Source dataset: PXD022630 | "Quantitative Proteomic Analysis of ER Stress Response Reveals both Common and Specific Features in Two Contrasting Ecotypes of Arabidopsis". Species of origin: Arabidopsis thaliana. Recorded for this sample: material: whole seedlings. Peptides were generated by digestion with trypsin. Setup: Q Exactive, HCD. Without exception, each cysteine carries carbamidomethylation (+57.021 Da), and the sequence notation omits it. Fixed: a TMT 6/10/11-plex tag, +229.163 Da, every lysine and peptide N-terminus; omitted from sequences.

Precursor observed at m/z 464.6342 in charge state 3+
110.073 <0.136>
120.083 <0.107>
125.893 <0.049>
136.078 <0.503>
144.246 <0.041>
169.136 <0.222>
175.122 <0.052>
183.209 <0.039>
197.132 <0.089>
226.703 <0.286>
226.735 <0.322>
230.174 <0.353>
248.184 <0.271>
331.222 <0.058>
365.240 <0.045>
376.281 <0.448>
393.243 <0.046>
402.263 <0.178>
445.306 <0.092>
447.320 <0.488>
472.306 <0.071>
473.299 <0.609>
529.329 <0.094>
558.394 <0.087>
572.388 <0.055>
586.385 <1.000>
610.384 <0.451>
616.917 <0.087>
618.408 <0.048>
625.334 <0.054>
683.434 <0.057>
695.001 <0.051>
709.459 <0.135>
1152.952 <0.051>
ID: TAALPVYAK (firm, 99%)
Calculated monoisotopic mass: 1390.8590 Da | Explained intensity: 71% | Bonds covered: 8 of 8 | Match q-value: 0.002 | Peptide ends: one end was not made by the enzyme | Stretches of unproven order: none
Peaks accounted for:
110.073 <0.136> <unassigned>
120.083 <0.107> <unassigned>
125.893 <0.049> <unassigned>
136.078 <0.503> <imm. Y>
144.246 <0.041> <unassigned>
169.136 <0.222> <PV-CO internal>
175.122 <0.052> <unassigned>
183.209 <0.039> <unassigned>
197.132 <0.089> <PV internal>
226.703 <0.286> <unassigned>
226.735 <0.322> <unassigned>
230.174 <0.353> <tag ion>
248.184 <0.271> <unassigned>
331.222 <0.058> <b1>
365.240 <0.045> <unassigned>
376.281 <0.448> <y1>
393.243 <0.046> <unassigned>
402.263 <0.178> <b2>
445.306 <0.092> <a3>
447.320 <0.488> <y2>
472.306 <0.071> <unassigned>
473.299 <0.609> <b3>
529.329 <0.094> <unassigned>
558.394 <0.087> <a4>
572.388 <0.055> <unassigned>
586.385 <1.000> <b4>
610.384 <0.451> <y3>
616.917 <0.087> <unassigned>
618.408 <0.048> <unassigned>
625.334 <0.054> <unassigned>
683.434 <0.057> <b5>
695.001 <0.051> <unassigned>
709.459 <0.135> <y4>
1152.952 <0.051> <unassigned>